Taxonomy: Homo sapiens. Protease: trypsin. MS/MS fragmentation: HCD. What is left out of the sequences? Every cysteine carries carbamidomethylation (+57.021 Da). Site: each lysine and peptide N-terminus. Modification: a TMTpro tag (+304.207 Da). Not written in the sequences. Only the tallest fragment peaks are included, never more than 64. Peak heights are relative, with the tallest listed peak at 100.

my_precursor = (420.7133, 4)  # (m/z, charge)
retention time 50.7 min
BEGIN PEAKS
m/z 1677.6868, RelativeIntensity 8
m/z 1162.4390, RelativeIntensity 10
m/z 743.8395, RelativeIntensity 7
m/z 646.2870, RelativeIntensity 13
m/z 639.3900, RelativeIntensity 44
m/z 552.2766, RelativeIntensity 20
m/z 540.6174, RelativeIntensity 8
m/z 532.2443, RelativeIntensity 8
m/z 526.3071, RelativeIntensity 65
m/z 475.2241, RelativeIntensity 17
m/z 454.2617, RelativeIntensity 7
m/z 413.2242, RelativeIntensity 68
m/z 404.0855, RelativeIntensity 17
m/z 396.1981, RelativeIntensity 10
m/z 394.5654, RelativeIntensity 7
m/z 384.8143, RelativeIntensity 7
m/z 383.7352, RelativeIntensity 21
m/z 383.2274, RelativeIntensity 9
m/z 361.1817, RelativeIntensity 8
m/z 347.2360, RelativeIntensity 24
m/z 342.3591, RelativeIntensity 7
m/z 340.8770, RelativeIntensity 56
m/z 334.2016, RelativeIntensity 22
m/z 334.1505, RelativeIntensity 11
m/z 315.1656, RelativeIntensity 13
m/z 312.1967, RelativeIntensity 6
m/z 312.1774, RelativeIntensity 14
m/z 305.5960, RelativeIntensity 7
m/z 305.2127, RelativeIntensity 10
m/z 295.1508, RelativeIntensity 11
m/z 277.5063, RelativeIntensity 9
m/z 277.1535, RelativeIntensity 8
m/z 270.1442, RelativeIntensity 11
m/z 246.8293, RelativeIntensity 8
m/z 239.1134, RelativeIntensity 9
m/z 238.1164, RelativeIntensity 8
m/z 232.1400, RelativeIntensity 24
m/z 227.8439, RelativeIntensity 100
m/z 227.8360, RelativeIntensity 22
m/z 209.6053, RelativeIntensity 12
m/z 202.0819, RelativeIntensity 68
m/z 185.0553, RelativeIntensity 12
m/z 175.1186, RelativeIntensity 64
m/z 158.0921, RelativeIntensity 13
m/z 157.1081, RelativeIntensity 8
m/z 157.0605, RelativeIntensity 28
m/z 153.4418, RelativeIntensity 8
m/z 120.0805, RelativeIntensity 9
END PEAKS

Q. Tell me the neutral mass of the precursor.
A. A neutral mass of 1678.824 Da follows from (m/z − 1.00728) × 4.

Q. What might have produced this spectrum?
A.
1. RHS[+79.9663]VVAGGGGGEGR (prob. 99%)

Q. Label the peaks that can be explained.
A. 157.1081 is y1-H2O+; 158.0921 is y1-NH3+; 175.1186 is y1+; 209.6053 is y4++; 232.1400 is y2+; 238.1164 is y5++; 305.2127 is intact tag; 334.2016 is b3-H3PO4++; 361.1817 is y3+; 383.7352 is b4-H3PO4++; 475.2241 is y5+; 532.2443 is y6+; 646.2870 is y8+

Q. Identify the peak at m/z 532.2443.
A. Assignment for m/z 532.2443: y6+, i.e. the last 6 residues (GGGEGR), charge 1+.

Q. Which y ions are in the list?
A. y1, y2, y3, y4, y5, y6 and y8.